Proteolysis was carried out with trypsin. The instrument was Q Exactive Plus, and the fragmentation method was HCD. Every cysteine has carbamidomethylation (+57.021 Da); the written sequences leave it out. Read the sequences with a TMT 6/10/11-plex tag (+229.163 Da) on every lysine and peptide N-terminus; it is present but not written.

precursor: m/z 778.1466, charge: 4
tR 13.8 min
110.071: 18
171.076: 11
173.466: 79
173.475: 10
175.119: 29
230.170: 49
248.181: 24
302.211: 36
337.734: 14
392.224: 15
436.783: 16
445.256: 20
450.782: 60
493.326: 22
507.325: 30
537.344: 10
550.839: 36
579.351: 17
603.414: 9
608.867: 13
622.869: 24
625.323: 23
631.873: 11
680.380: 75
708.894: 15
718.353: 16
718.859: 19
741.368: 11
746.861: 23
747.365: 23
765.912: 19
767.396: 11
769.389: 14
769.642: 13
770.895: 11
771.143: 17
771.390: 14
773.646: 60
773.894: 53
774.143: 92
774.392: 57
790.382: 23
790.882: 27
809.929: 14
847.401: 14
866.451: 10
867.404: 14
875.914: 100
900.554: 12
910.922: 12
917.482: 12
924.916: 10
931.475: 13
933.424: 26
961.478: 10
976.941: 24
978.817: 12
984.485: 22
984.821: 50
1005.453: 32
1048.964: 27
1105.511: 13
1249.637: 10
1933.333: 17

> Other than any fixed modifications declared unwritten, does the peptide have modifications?
Yes. Reportable: deamidation on N9.

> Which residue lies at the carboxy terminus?
Arginine (R).

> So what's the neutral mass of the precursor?
Take the m/z, subtract 1.00728, multiply what remains by 4, and you get 3108.557 Da.

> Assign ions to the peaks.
{"175.119": "y1+ +R", "603.414": "y3+ +AK", "302.211": "y3++", "445.256": "y6++ +GND", "1249.637": "y10+", "625.323": "y10++", "718.353": "y12++ +GE", "746.861": "y13++ +G", "790.382": "y14++ +S", "847.401": "y15++ +N", "875.914": "y16++ +G", "933.424": "y17++ +N(deam)", "976.941": "y18++ +S", "1005.453": "y19++ +G", "1048.964": "y20++ +S", "1105.511": "y21++ +I", "337.734": "b2++ +KS", "900.554": "b4+ +PE", "450.782": "b4++", "507.325": "b5++ +I", "550.839": "b6++ +S", "579.351": "b7++ +G", "622.869": "b8++ +S", "680.380": "b9++ +N(deam)", "708.894": "b10++ +G", "765.912": "b11++ +N", "866.451": "b14++ +SGG", "867.404": "y16-NH3++", "924.916": "y17-NH3++", "773.646": "parent-H2O++++", "773.894": "parent-NH3++++", "230.170": "tag ion", "718.859": "y12++ M+1", "747.365": "y13++ M+1", "774.143": "parent-NH3++++ M+1", "774.392": "parent-NH3++++ M+2", "790.882": "y14++ M+1"}

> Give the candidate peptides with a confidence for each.
KSPEISGSN(deam)GNSGGEGSSEGNDAKR (prob. 0.99)

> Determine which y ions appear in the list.
y1, y3, y6, y10, y12, y13, y14, y15, y16, y17, y18, y19, y20 and y21.

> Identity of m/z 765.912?
m/z 765.912, ion b11++, the first 11 residues (KSPEISGSNGN), charge 2+.